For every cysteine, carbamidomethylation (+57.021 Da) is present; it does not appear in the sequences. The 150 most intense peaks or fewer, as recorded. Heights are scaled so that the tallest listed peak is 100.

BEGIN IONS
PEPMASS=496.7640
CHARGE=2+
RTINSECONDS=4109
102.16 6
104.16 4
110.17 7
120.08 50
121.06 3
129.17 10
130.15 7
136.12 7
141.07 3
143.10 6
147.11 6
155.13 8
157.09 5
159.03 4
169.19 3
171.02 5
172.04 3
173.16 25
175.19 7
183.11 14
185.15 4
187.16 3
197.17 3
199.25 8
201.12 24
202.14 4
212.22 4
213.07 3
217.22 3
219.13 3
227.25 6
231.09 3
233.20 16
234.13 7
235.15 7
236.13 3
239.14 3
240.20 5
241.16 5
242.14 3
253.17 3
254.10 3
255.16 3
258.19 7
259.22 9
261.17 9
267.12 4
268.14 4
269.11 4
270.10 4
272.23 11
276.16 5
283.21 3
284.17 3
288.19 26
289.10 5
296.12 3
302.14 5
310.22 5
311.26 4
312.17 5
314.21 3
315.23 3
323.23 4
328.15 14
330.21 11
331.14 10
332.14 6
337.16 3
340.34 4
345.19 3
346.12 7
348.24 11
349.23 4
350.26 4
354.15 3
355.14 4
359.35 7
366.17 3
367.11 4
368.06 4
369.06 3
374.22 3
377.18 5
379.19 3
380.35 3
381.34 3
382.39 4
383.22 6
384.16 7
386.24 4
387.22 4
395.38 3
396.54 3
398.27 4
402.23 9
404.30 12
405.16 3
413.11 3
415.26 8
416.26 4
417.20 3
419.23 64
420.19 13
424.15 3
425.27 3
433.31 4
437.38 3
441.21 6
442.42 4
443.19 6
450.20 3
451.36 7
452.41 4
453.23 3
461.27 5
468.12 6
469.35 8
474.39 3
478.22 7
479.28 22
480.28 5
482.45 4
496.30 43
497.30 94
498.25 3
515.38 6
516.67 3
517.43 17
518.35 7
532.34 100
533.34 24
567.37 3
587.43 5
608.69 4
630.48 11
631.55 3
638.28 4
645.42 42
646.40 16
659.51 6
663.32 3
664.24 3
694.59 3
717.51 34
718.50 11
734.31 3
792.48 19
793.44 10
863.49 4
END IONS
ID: EAFLLFD[Dehydrated]R [0.90]
Mods: dehydration on D7
Elemental formula: C48H69N11O12
Theoretical neutral mass: 991.5127 Da
Precursor error: +0.7 ppm
Cleavages seen: 7 of 7
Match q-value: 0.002
Source protein: Myosin light chain 1/3, skeletal muscle isoform (MYL1, P05976)
Residues: 57-64
Residues the ladder does not order: none
Fragment assignments:
m/z 120.08: F immonium
m/z 173.16: a2
m/z 175.19: y1
m/z 183.11: b2-H2O
m/z 201.12: b2
m/z 272.23: y2
m/z 330.21: b3-H2O
m/z 348.24: b3
m/z 402.23: y3-NH3
m/z 419.23: y3
m/z 420.19: y3 isotope
m/z 461.27: b4
m/z 532.34: y4
m/z 533.34: y4 isotope
m/z 645.42: y5
m/z 646.40: y5 isotope
m/z 792.48: y6
m/z 793.44: y6 isotope
m/z 863.49: y7

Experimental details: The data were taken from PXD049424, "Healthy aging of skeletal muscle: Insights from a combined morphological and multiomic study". The sample is from Homo sapiens. Conditions of this sample: material: skeletal muscle biopsy; clinical group: healthy (no neuromuscular disorder); extract: whole tissue protein lysate, tryptic digest. The proteins underwent trypsin digestion. For these measurements the instrument was Orbitrap Fusion Lumos and fragmentation was done by HCD. Fragment tolerance: 0.5 m/z.